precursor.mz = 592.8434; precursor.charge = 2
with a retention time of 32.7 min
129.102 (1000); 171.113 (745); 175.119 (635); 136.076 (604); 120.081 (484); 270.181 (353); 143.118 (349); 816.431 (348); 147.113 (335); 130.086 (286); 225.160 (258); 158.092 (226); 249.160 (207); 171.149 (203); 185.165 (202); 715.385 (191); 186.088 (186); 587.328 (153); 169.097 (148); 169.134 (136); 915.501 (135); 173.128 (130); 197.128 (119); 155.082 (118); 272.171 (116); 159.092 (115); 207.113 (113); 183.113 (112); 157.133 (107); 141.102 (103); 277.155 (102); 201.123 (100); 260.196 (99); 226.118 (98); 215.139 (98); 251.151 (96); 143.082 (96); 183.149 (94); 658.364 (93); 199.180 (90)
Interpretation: VAVVTGAGQGIGR
Match confidence: high, 99%
Chemical formula: C50H89N17O16; Calculated monoisotopic mass: 1183.6673 Da; Mass error: +4.2 ppm; Share of listed intensity explained: 37%; Cleavages seen: 7 of 12; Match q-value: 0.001; Protein: Putative Short-chain dehydrogenase/reductase SDR (BN381_310013, R4Z5R0)
Fragment annotation:
a2: 143.118
y1-NH3: 158.092
b2: 171.113
y1: 175.119
int. GAG: 186.088
b3: 270.181
y6: 587.328
y7: 658.364
y8: 715.385
y9: 816.431
y10: 915.501

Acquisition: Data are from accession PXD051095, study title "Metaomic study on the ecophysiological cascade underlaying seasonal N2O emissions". Bead-beating in TEAB/NaDOC/B-PER, TCA precipitation, urea, DTT/IAA, trypsin digestion, HLB SPE; nanoLC C18 150-min gradient on Q Exactive Plus, DDA top10 HCD. Protein cleavage by trypsin. Acquired on Q Exactive Plus with HCD.